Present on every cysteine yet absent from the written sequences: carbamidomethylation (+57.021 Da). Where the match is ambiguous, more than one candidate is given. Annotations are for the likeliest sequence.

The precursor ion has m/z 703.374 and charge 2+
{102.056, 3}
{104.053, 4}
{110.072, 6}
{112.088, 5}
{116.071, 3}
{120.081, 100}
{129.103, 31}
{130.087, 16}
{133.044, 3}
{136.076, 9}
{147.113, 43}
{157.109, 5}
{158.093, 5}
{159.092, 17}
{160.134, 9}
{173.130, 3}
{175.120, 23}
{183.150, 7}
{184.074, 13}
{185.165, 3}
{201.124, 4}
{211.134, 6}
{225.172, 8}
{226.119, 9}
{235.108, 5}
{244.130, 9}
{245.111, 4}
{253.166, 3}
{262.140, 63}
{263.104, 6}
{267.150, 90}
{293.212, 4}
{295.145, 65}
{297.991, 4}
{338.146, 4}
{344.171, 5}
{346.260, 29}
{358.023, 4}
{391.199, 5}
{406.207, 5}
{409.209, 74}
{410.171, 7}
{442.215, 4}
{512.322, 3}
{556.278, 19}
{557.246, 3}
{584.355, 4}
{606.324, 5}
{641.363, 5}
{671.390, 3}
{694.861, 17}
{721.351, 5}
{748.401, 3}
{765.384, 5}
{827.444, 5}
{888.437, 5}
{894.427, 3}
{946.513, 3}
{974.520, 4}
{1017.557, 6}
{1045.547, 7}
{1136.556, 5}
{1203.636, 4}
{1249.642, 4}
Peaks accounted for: y1 +R = 175.120; y5 = 765.384; y6 +E = 894.427; y8 +LE = 1136.556; y9 +L = 1249.642; b4 = 512.322; b5 +E = 641.363; b6 +W = 827.444; b7 +F = 974.520; b8 +A = 1045.547; y1-H2O = 157.109; y1-NH3 = 158.093; y2-NH3 = 344.171; b2-NH3 = 253.166; a7 = 946.513; a8 = 1017.557; precursor-NH3^2+ = 694.861; immonium E = 102.056; immonium R-NH3 = 112.088; immonium F = 120.081; immonium W = 159.092
Interpretation: RLLEEWFAWR [99%]
Chemical formula: C68H96N18O15; Explained intensity: 27%; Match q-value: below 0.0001; Source protein: Eukaryotic translation initiation factor 3 subunit B (prt-1, Q7S464); Position in protein: 681-690; Organism: Neurospora crassa; Neutral mass: 1404.733 Da

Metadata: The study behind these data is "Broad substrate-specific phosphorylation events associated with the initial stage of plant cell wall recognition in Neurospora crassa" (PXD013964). Organism(s): Neurospora crassa. Sample conditions: strain: FGSC 2489; genotype: wild type; medium: Vogel's salts, pre-grown on 2% sucrose; treatment: D-xylose; dose: 2 mM; time: 2 minute. The proteins underwent trypsin digestion. Instrument for these spectra: Q Exactive.